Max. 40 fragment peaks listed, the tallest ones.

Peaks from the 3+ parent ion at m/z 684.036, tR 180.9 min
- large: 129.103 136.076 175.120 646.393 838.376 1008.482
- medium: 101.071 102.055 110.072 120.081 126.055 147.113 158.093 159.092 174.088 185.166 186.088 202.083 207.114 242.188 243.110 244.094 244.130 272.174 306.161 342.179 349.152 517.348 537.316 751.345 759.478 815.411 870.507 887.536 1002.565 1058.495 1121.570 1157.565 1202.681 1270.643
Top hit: IKNAYEESLDQLETLKR 98%
PTMs: none
Monoisotopic mass: 2049.0742 Da
Explained intensity: 39%
Cleavages seen: 8 of 16
Measured neutral mass: 2049.086 Da
Order taken from the database: I1-K2, N3-E7, S8-L9, T14-K16
Interpreted peaks: 101.071 = immonium Q | 102.055 = immonium E | 136.076 = immonium Y | 158.093 = y1-NH3 | 175.120 = y1 | 242.188 = b2 | 349.152 = internal NAY | 517.348 = y4 | 646.393 = y5 | 759.478 = y6 | 870.507 = y7-NH3 | 887.536 = y7 | 1002.565 = y8 | 1202.681 = y10

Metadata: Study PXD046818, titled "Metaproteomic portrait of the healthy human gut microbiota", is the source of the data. Digestion was done with trypsin. The fragmentation method was HCD, and the measurements were made on orbitrap.